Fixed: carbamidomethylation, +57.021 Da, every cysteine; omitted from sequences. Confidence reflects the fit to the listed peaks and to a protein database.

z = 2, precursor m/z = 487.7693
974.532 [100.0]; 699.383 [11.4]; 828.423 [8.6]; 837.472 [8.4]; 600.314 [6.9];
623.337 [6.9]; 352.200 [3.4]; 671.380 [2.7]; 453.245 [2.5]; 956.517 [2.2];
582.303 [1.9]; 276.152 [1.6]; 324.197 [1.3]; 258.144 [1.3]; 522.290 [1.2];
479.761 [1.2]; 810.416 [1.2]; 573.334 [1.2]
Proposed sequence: HK(hib)TFVEK - fairly high, 90%
Modified residues: hydroxyisobutyrylation on K2
Molecular formula: C45H71N11O13
Matched intensity: 96%
Bond coverage: 6 of 6
Source protein: Hsp90 co-chaperone Cdc37 (Cdc37, Q61081)
Taxon: Mus musculus
Neutral mass: 973.524 Da
Residues the ladder does not order: none
Annotated peaks: 974.532 -> prec; 699.383 -> b5; 828.423 -> b6; 837.472 -> y6; 600.314 -> b4; 623.337 -> y5; 352.200 -> b2; 453.245 -> b3; 582.303 -> b4-H2O; 276.152 -> y2; 324.197 -> a2; 258.144 -> y2-H2O; 522.290 -> y4; 810.416 -> b6-H2O

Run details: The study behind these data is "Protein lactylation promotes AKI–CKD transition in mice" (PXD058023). The biological source of the sample is Mus musculus. Experimental condition: material: kidney. The proteins were cleaved with trypsin. The data come from timsTOF Pro. Where isotope peaks gave a fragment's charge, it was converted to its singly charged m/z.